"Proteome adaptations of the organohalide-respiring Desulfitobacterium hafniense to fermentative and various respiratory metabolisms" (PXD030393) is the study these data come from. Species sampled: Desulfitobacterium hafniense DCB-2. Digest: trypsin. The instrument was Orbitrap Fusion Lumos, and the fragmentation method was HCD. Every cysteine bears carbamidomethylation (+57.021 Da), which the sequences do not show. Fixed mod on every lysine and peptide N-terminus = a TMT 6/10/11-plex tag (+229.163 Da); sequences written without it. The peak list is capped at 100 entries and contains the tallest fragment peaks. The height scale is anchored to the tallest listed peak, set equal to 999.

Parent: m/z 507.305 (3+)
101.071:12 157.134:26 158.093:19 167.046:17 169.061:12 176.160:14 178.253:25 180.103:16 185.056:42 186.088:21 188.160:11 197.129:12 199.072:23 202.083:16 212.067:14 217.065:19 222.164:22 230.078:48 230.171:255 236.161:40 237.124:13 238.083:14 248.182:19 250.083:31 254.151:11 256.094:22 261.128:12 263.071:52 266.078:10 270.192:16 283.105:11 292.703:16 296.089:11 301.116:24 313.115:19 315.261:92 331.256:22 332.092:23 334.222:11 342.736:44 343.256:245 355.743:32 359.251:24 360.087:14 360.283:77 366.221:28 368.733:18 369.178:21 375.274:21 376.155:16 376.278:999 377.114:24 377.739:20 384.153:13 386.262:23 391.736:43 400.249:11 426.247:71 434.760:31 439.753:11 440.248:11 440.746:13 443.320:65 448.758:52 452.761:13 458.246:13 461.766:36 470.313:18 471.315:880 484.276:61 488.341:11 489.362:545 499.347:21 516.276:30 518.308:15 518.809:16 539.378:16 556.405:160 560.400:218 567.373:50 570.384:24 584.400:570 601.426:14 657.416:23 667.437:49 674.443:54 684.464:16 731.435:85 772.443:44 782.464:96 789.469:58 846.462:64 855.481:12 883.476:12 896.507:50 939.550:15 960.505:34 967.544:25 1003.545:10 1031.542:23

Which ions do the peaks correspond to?
376.28 is y(1)+ +K; 489.36 is y(2)+ +I; 560.40 is y(3)+ +A; 674.44 is y(4)+ +N; 789.47 is y(5)+ +D; 343.26 is b(1)+ +I; 471.32 is b(2)+ +Q; 584.40 is b(3)+ +I; 731.44 is b(4)+ +M(ox); 846.46 is b(5)+ +D; 960.51 is b(6)+ +N; 1031.54 is b(7)+ +A; 359.25 is y(1)-NH3+; 657.42 is y(4)-NH3+; 772.44 is y(5)-NH3+; 567.37 is b(3)-NH3+; 667.44 is b(4)-CH4SO+; 782.46 is b(5)-CH4SO+; 896.51 is b(6)-CH4SO+; 967.54 is b(7)-CH4SO+; 315.26 is a(1)+; 443.32 is a(2)+; 556.41 is a(3)+; 1003.55 is a(7)+; 158.09 is NA-CO internal; 186.09 is NA internal; 202.08 is DN-CO internal; 230.08 is DN internal; 261.13 is IM(ox) internal; 263.07 is M(ox)D internal; 301.12 is DNA internal; 376.16 is IM(ox)D internal; 377.11 is M(ox)DN internal; 101.07 is immonium Q; 230.17 is cleaved tag

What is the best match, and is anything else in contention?
IQIM(ox)DNAIK
Match probability: 99%
Other possibilities: none in contention